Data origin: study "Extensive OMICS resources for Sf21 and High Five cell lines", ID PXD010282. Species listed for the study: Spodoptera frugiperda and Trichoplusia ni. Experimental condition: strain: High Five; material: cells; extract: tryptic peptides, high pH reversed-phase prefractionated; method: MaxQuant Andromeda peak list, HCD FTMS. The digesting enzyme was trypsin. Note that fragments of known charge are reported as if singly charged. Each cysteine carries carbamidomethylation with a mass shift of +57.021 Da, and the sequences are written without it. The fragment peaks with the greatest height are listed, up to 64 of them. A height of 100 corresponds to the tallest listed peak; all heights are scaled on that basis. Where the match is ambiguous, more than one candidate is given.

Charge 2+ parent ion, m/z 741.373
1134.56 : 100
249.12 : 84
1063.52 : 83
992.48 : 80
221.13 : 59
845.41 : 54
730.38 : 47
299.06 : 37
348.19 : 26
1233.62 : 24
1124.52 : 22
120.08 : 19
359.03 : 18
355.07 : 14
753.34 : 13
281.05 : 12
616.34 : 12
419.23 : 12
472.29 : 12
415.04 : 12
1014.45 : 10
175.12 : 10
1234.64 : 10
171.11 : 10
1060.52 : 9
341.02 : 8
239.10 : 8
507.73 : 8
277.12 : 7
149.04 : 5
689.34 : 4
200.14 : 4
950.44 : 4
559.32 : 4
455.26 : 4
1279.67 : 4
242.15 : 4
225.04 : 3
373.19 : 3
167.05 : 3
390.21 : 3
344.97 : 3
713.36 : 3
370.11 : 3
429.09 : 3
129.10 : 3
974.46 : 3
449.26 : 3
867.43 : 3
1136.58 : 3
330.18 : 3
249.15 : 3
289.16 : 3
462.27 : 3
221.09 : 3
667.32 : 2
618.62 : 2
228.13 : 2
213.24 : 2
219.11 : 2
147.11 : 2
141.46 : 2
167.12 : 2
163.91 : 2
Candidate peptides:
#1 TFVAAFDNGSPVTR (confidence 99%)
Mods: none; Share of listed intensity explained: 70%; Bonds covered: 10 of 13; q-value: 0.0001; Protein match: Cytochrome b-c1 complex subunit 2, mitochondrial-like (LOC113496410, A0A7E5VSY1); Taxon: Trichoplusia ni; Precursor neutral mass: 1480.731 Da; Residues whose order the peaks leave open: T1-F2, P11-T13
Marked peaks: 175.12 [y1]; 472.29 [y4]; 559.32 [y5]; 616.34 [y6]; 730.38 [y7]; 845.41 [y8]; 992.48 [y9]; 1063.52 [y10]; 1134.56 [y11]; 1233.62 [y12]; 249.12 [b2]; 348.19 [b3]; 419.23 [b4]; 455.26 [y4-NH3]; 713.36 [y7-NH3]; 330.18 [b3-H2O]; 221.13 [a2]; 171.11 [int VA]; 219.11 [int AF]; 242.15 [int VAA]; 120.08 [immonium F]